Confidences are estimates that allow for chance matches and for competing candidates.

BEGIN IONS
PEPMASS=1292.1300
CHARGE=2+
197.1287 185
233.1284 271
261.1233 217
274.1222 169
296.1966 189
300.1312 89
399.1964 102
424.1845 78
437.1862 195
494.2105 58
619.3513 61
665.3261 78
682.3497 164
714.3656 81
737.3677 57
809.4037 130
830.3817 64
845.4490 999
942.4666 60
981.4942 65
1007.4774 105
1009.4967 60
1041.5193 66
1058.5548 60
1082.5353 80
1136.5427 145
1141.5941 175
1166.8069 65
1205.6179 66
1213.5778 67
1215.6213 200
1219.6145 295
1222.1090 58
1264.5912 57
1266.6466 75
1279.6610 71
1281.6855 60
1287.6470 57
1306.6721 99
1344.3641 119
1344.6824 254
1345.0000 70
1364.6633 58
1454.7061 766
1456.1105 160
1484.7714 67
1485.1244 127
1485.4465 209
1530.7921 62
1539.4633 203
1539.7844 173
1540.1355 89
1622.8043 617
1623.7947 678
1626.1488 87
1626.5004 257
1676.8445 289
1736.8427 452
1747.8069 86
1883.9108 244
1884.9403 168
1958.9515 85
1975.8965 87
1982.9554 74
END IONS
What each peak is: 714.3656 -> y5+, 942.4666 -> y7+ +LD, 1454.7061 -> y12+, 1622.8043 -> y14+ +PA, 1736.8427 -> y15+ +N, 1883.9108 -> y16+ +F, 1982.9554 -> y17+ +V, 300.1312 -> b3+ +NAN, 399.1964 -> b4+ +V, 682.3497 -> b7-H2O+, 1041.5193 -> b10-NH3+, 1279.6610 -> b13-H2O+, 1623.7947 -> b16-H2O+
Putative IDs:
- NANVTTVFNPAPASAWLDTQFYR (prob. 90%)
Modified residues: none | Molecular formula: C118H171N31O35 | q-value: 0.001 | Protein match: Ribokinase (NEMVEDRAFT_v1g199933, A7RP08) | Location: 161-183 | Observed mass: 2582.245 Da | Residues whose order the peaks leave open: N1-N3, P10-A11, P12-W16, L17-D18, T19-R23

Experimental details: Source species: Nematostella vectensis. The proteins underwent trypsin digestion. The mass spectrometer was Q Exactive. Where isotope peaks gave a fragment's charge, it was converted to its singly charged m/z.